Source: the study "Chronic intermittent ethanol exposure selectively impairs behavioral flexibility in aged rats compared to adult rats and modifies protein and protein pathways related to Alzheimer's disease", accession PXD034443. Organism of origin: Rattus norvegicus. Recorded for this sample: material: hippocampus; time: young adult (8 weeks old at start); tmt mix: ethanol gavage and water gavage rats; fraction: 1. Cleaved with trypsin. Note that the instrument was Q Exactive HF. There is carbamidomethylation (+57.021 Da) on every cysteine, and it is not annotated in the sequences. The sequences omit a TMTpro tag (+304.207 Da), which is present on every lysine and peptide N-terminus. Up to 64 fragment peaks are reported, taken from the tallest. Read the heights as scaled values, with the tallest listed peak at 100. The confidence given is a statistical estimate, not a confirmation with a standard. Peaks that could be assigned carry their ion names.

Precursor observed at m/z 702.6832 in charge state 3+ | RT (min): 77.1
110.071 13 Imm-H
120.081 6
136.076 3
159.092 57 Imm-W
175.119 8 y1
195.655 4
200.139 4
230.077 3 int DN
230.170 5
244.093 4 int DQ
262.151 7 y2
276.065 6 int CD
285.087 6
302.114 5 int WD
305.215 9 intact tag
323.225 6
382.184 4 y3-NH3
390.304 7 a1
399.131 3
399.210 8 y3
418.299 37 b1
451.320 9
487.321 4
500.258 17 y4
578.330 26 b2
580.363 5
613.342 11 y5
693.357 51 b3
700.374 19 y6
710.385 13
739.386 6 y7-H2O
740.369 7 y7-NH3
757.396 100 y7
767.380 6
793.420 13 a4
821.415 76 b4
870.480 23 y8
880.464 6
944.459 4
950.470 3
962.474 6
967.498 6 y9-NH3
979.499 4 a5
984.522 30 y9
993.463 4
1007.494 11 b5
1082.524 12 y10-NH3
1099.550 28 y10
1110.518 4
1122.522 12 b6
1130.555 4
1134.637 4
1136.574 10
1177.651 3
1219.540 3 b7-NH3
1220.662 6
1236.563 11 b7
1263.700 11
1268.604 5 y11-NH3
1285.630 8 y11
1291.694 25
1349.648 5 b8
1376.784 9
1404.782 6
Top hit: ICDQWDNLGSLTHSR
Conf.: 99%
Other possibilities: -
Mods: only the fixed ones; Calculated monoisotopic mass: 2105.0285 Da; Share of listed intensity explained: 79%; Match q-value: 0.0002; Measured neutral mass: 2105.028 Da